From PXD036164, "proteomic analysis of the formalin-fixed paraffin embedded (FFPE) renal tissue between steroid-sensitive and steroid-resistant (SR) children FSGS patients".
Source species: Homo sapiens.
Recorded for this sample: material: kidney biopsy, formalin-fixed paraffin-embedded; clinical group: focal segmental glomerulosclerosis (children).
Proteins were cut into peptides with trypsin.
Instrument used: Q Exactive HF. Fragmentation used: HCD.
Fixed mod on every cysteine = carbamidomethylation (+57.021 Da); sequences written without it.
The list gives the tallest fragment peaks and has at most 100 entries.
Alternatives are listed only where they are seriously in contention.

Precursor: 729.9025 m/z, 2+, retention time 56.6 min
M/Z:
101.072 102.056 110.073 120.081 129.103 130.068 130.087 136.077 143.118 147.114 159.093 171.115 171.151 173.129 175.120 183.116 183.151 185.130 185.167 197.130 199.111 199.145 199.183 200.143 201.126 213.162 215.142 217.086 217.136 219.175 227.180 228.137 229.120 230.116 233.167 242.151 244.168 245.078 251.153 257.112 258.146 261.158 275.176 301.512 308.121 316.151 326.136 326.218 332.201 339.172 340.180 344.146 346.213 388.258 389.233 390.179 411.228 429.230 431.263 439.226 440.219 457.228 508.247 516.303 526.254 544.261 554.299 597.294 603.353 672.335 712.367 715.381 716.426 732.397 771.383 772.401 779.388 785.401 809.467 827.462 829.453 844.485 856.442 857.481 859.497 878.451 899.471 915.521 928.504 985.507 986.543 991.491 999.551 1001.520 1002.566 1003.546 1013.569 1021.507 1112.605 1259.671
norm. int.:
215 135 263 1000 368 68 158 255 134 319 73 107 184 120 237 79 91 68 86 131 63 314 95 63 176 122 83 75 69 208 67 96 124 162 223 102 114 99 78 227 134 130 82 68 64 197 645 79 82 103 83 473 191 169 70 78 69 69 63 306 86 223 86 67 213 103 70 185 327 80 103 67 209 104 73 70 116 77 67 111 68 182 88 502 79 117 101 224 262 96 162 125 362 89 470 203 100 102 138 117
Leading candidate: [Formyl]-IDSLSAQLSQLQK
ID confidence: strong, 90%
PTMs: formylation on the N-terminus
Molecular formula: C62H107N17O23
Monoisotopic mass: 1457.7726 Da
Explained intensity: 36%
Backbone bonds with an ion: 10 of 12
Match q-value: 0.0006
Protein: Prelamin-A/C (LMNA, P02545)
Residues: 299-311
Neutral mass: 1457.790 Da
Order not fixed by the main ion series: I1-D2, S9-Q10
Peaks accounted for:
- 147.114: y1
- 275.176: y2
- 388.258: y3
- 603.353: y5
- 716.426: y6
- 844.485: y7
- 915.521: y8
- 1002.566: y9
- 257.112: b2
- 344.146: b3
- 457.228: b4
- 544.261: b5
- 856.442: b8
- 129.103: y1-H2O
- 130.087: y1-NH3
- 258.146: y2-NH3
- 827.462: y7-NH3
- 326.136: b3-H2O
- 439.226: b4-H2O
- 526.254: b5-H2O
- 597.294: b6-H2O
- 229.120: a2
- 316.151: a3
- 101.072: Q immonium